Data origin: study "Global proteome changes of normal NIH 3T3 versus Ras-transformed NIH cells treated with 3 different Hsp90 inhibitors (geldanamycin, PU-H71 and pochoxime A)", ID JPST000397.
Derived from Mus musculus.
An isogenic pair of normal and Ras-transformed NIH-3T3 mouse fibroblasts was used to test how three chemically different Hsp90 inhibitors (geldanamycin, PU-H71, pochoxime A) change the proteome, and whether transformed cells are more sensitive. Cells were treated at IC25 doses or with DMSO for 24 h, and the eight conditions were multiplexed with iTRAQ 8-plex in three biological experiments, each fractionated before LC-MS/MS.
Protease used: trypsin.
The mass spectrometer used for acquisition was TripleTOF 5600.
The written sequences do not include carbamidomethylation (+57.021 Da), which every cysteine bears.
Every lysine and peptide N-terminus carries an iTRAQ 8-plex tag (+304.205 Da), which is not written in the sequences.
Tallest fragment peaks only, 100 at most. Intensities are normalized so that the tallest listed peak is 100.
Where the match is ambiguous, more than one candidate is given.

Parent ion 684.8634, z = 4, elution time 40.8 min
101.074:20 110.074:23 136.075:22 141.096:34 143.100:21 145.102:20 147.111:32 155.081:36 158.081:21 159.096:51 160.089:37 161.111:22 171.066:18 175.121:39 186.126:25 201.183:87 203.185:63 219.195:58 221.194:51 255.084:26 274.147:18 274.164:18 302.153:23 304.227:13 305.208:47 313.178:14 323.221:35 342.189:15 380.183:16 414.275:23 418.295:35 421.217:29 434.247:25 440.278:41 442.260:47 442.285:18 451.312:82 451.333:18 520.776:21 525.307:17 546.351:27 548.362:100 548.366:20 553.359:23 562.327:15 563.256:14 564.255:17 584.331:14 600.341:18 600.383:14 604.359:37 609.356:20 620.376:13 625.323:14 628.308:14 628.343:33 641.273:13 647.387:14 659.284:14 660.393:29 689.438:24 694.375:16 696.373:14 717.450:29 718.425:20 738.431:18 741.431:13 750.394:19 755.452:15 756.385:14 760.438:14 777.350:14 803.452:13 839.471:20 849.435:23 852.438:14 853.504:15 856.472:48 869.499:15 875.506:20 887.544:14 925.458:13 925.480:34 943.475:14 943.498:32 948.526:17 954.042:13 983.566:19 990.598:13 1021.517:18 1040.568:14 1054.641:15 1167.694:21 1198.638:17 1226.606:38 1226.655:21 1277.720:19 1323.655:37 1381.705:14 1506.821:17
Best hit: HWLDSPWPGFFNVDGEPK (confidence 0.90)
PTMs: only the fixed ones | Calculated mass: 2735.3957 Da | Cleavages seen: 11 of 17 | Protein's organism: Mus musculus | Order taken from the database: G9-N12, V13-E16
Peaks accounted for:
110.07 Imm-H
305.21 cleaved tag
414.28 a1
442.26 b1
451.31 y1
520.78 b6++
548.37 y2
600.34 a2
628.34 b2
660.39 y3-NH3
741.43 b3
856.47 b4
925.48 b5-H2O
943.50 b5
948.53 y6
1021.52 b15-H2O++
1226.61 b7
1323.66 b8